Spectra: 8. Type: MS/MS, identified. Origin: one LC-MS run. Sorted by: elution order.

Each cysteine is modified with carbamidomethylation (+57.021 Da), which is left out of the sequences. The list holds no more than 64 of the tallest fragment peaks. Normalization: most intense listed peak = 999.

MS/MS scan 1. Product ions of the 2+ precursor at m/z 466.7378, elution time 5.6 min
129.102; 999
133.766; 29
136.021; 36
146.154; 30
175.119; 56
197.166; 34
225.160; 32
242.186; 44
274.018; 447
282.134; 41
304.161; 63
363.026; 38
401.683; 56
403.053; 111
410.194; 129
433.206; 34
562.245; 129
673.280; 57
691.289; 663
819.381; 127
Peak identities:
ion	m/z
y5	691.289
y4	562.245
y6++	410.194
y6	819.381
y2	304.161
y5-H2O	673.280
y1	175.119
y6-NH3++	401.683
b2	242.186
y3	433.206
b2-NH3	225.160
Best match: LKEEEER (near certain)
Precursor mass error: -0.0 ppm; Explained intensity: 44%; Stretches of unproven order: none

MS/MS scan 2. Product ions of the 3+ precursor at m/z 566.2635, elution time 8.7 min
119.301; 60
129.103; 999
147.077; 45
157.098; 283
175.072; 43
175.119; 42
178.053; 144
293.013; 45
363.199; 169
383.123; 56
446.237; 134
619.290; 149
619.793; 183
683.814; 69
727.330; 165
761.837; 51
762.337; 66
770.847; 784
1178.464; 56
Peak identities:
ion	m/z
a2	129.103
y14++	770.847
b2	157.098
y11++ M+1	619.793
y3	363.199
y13++	727.330
y11++	619.290
y7++	446.237
y12++	683.814
y14-NH3++	762.337
b15++	761.837
internal SS-CO	147.077
internal SS	175.072
y1	175.119
Best match: GVSSESSGDREKDSTR (very likely)
Precursor mass error: +1.6 ppm; Explained intensity: 90%; Protein match: Splicing factor 3B subunit 2 (SF3B2, Q13435); Organism: Homo sapiens; Stretches of unproven order: G1-V2, S6-D9, R10-D13, S14-T15

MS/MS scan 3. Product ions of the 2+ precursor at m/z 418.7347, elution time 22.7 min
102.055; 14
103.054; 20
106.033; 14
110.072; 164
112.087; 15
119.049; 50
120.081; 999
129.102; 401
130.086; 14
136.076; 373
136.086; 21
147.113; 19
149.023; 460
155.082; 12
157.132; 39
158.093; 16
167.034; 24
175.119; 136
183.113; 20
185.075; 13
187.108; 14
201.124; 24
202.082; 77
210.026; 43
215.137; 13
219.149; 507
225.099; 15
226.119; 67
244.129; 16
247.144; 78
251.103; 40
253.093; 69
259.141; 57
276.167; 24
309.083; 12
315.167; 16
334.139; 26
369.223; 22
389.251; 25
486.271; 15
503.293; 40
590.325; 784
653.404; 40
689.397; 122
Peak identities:
ion	m/z
immonium F	120.081
y5	590.325
a2	219.149
y1	175.119
y6	689.397
b2	247.144
internal SN	202.082
y2-NH3	259.141
y4	503.293
y3	389.251
y2	276.167
y1-NH3	158.093
internal SNI	315.167
y4-NH3	486.271
immonium R-NH3	112.087
internal VS	187.108
internal IT	215.137
Best match: FVSNITR (near certain)
Precursor mass error: -0.4 ppm; Explained intensity: 59%; Protein match: DNA (cytosine-5)-methyltransferase 1 (DNMT1, P26358); Organism: Homo sapiens; Stretches of unproven order: none

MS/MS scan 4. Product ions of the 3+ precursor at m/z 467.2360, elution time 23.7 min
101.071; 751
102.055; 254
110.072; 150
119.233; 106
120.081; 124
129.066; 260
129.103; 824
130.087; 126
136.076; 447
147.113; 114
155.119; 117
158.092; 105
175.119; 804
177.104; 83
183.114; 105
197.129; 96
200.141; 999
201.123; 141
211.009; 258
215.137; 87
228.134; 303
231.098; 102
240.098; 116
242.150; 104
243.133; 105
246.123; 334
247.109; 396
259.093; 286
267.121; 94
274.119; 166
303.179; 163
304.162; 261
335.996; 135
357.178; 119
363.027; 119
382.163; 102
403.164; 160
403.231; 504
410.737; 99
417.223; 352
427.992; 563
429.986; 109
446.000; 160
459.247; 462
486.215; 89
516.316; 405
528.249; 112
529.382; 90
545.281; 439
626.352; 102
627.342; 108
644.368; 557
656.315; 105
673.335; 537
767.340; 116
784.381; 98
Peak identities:
ion	m/z
a2	200.141
y1	175.119
immonium Q	101.071
y5	673.335
y4	545.281
y3	417.223
b2	228.134
immonium E	102.055
y2	303.179
b3	357.178
y4-NH3	528.249
y5-NH3	656.315
y1-NH3	158.092
y6-NH3	784.381
b4	486.215
Best match: NIEELQQQNQR (near certain)
Precursor mass error: +0.7 ppm; Explained intensity: 37%; Protein match: Nucleoprotein TPR (TPR, P12270); Organism: Homo sapiens; Stretches of unproven order: N1-I2, L5-Q6

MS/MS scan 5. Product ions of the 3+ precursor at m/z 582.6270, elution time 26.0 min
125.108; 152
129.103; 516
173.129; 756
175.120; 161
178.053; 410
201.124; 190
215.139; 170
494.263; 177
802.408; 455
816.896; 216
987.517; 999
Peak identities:
ion	m/z
y8	987.517
a2	173.129
y6	802.408
y14++	816.896
b2	201.124
y8++	494.263
internal TI	215.139
y1	175.120
Best match: LSDDNTIGKEEIQQR (very likely)
Precursor mass error: +0.0 ppm; Explained intensity: 74%; Protein match: Spectrin alpha chain, non-erythrocytic 1 (SPTAN1, Q13813); Organism: Homo sapiens; Stretches of unproven order: D3-I7, G8-K9, E10-Q14

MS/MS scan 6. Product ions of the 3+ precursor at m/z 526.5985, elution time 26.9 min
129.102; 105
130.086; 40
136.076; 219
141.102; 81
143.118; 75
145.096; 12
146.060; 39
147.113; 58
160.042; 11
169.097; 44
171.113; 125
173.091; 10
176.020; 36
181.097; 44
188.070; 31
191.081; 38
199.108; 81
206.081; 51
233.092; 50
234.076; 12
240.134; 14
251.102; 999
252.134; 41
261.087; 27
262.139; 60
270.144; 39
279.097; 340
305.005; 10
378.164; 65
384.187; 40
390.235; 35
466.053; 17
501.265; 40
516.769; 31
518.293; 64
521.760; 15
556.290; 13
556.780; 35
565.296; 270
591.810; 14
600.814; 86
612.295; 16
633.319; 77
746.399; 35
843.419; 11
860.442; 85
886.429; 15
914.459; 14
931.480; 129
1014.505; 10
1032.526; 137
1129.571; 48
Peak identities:
ion	m/z
a2	251.102
b2	279.097
y10++	565.296
immonium Y	136.076
y9	1032.526
y8	931.480
internal VA	171.113
y1-H2O	129.102
y11++	600.814
y7	860.442
internal AP-CO	141.102
internal PT	199.108
y5	633.319
internal VA-CO	143.118
b3	378.164
y4	518.293
y2	262.139
y1	147.113
y10	1129.571
internal AP	169.097
internal PT-H2O	181.097
internal APT-H2O	252.134
y1-NH3	130.086
y4-NH3	501.265
internal PTAN	384.187
internal APT	270.144
y10-NH3++	556.780
y3	390.235
y6	746.399
y9++	516.769
b2-H2O	261.087
internal PTANLD	612.295
y11-H2O++	591.810
y8-NH3	914.459
y10-H2O++	556.290
internal TA-CO	145.096
y7-NH3	843.419
y9-H2O	1014.505
internal TA	173.091
Best match: DYVAPTANLDQKDK (near certain)
Precursor mass error: +0.2 ppm; Explained intensity: 92%; Protein match: Staphylococcal nuclease domain-containing protein 1 (SND1, Q7KZF4); Organism: Homo sapiens; Stretches of unproven order: D1-Y2

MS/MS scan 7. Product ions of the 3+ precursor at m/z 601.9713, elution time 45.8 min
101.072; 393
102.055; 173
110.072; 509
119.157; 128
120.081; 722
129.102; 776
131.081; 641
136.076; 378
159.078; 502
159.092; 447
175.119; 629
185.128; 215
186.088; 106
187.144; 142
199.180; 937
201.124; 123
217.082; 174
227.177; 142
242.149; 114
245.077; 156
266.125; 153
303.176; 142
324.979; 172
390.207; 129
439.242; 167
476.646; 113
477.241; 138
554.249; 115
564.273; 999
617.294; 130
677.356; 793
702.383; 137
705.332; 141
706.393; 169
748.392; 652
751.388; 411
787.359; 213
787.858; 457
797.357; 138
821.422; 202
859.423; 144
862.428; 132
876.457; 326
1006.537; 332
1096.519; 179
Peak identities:
ion	m/z
y5	564.273
y6	677.356
y7	748.392
y1	175.119
immonium W	159.092
immonium Q	101.072
y8	876.457
y8-NH3	859.423
y2	303.176
y4	477.241
b9-H2O	797.357
y3	390.207
Best match: WGPGSSVGSLQALSSSQR (very likely)
Precursor mass error: +0.5 ppm; Explained intensity: 35%; Protein match: Nestin (NES, P48681); Organism: Homo sapiens; Stretches of unproven order: W1-L10

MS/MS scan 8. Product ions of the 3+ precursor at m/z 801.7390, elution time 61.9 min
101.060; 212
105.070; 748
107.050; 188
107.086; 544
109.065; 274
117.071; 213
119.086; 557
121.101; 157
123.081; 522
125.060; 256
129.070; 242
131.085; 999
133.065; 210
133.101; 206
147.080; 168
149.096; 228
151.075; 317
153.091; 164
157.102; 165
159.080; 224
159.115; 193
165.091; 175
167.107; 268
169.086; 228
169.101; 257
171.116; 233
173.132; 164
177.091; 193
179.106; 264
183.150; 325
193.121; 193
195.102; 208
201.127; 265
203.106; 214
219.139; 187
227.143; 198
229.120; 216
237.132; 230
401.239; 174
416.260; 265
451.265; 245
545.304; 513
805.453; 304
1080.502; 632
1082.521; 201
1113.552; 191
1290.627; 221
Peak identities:
ion	m/z
y8	1080.502
y4	545.304
y6	805.453
y3	416.260
b4	451.265
b2	237.132
y10	1290.627
b10	1113.552
Best match: VHLTPYTVDSPICDFLELQR (very likely)
Precursor mass error: +0.5 ppm; Explained intensity: 19%; Protein match: Cell cycle and apoptosis regulator protein 2 (CCAR2, Q8N163); Organism: Homo sapiens; Stretches of unproven order: V1-H2, L3-T4, P5-S10, P11-I12, C13-D14, F15-L16, L18-R20

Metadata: The sample comes from Homo sapiens. Co-immunoprecipitation coupled to mass spectrometry was used to find nuclear interaction partners of the zinc finger protein ZNF555 (DiPRO1) in rhabdomyosarcoma TE671 cells. Cells stably expressing FLAG/HA-tagged ZNF555 were compared with isogenic control cells lacking the bait. Experimental condition: strain: TE671; material: nuclear extract; health: rhabdomyosarcoma; genotype: control without bait; treatment: anti-FLAG pull-down; extract: anti-FLAG immunopurified eluate. The peptides result from digestion with trypsin. Acquisition: HCD on Q Exactive HF.